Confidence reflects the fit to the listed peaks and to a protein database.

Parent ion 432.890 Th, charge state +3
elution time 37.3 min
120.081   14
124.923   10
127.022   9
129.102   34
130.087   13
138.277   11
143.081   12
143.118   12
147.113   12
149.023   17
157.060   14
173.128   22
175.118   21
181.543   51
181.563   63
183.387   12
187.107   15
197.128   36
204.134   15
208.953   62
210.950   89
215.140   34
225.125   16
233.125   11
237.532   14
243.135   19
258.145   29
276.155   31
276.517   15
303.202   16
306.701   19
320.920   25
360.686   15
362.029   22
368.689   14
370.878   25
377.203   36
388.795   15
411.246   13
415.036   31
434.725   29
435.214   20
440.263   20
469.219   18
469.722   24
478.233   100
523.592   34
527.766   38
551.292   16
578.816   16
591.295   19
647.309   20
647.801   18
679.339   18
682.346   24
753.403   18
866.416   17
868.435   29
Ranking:
1) ELVSDANQH[Carbamidomethyl]VK (uncertain)
2) ELVSDANQHVK[Carbamidomethyl] (outside chance)
Localization is not certain.
Precursor neutral mass: 1295.648 Da
Explained peaks for the leading candidate: 478.233 y8++, 527.766 y9++, 377.203 y6++, 129.102 y1-H2O, 215.140 a2, 276.155 y4-NH3++, 868.435 y7, 434.725 y7++, 469.722 y8-NH3++, 440.263 y3, 243.135 b2, 469.219 y8-H2O++, 753.403 y6, 551.292 y4-NH3, 225.125 b2-H2O, 368.689 y6-NH3++, 130.087 y1-NH3, 147.113 y1

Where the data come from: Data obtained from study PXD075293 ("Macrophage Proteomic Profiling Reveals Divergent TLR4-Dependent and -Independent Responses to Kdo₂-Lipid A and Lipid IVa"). Biological source: Mus musculus. Immortalized mouse bone-marrow-derived macrophages were stimulated with hexa-acylated Kdo2-lipid A or tetra-acylated lipid IVa extracellularly, by transfection, or by Pam3CSK4 priming followed by transfection (non-canonical inflammasome stimulation), and profiled by label-free proteomics. These runs are a pilot comparing acyloxyacyl hydrolase (AOAH) knockout and wild-type macrophages under double stimulation with Kdo2-lipid A. The sample: strain: immortalized bone-marrow-derived macrophages (iBMDM); material: cells; genotype: wild type; treatment: Pam3CSK4 priming then transfected Kdo2-lipid A (double stimulation); time: 6 h priming then 24 h transfection. The sample was digested using trypsin. The instrument was LTQ Orbitrap Elite, and the fragmentation method was HCD.